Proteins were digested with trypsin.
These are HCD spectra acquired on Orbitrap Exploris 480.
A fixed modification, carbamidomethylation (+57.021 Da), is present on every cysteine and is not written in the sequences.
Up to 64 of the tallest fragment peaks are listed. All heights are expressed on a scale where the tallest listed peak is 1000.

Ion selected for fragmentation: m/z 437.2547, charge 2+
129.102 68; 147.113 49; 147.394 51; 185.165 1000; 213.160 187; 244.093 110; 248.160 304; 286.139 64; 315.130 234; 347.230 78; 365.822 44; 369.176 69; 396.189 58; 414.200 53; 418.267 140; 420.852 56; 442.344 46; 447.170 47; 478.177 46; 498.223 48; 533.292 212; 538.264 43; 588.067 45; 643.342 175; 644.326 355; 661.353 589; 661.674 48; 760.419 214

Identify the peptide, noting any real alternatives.
LVQDAVTK
P(correct): 99%

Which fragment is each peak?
[(129.102, "y_1-H2O"), (147.113, "y_1"), (185.165, "a_2"), (213.160, "b_2"), (244.093, "internal QD"), (248.160, "y_2"), (286.139, "internal DAV"), (315.130, "internal QDA"), (347.230, "y_3"), (414.200, "internal VQDA"), (418.267, "y_4"), (533.292, "y_5"), (643.342, "y_6-H2O"), (644.326, "y_6-NH3"), (661.353, "y_6"), (760.419, "y_7")]

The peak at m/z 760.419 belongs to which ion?
m/z 760.419 is due to y_7, that is, the last 7 residues (VQDAVTK), charge 1+.

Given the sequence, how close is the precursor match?
Theoretical m/z = 437.2556, thus error = -2.2 ppm.